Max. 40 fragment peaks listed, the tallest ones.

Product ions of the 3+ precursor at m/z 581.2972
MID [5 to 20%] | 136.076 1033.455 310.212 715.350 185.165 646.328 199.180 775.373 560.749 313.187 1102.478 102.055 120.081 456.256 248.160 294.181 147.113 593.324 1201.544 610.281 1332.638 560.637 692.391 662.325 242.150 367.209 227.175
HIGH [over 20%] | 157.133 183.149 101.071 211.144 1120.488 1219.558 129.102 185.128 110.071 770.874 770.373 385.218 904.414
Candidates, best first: {"ALQPIVSEEEW[Trp->Kynurenin]AHTK": "90%"}
Intensity explained: 88%
Bonds covered: 13 of 14
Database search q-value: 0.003
Precursor neutral mass: 1740.870 Da
Annotation: {"101.071": "immonium Q", "102.055": "immonium E", "110.071": "immonium H", "129.102": "y1-H2O+", "147.113": "y1+", "157.133": "a2+", "183.149": "internal PI-CO", "185.128": "b2+", "211.144": "internal PI", "242.150": "internal LQ", "248.160": "y2+", "310.212": "internal PIV", "313.187": "b3+", "367.209": "y3-H2O+", "385.218": "y3+", "456.256": "y4+", "560.749": "y9++", "610.281": "y10++", "646.328": "y5+", "692.391": "b7-NH3+", "715.350": "y12++", "770.373": "y13-H2O++", "770.874": "y13-NH3++", "775.373": "y6+", "904.414": "y7+", "1033.455": "y8+", "1102.478": "y9-H2O+", "1120.488": "y9+", "1201.544": "y10-H2O+", "1219.558": "y10+", "1332.638": "y11+"}

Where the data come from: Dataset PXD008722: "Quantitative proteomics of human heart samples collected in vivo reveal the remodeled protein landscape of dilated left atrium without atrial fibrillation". Sample from Homo sapiens. Recorded for this sample: material: right atrium biopsy; clinical group: mitral valve regurgitation; fraction: 5. The digest was prepared with trypsin. These are HCD spectra acquired on Q Exactive.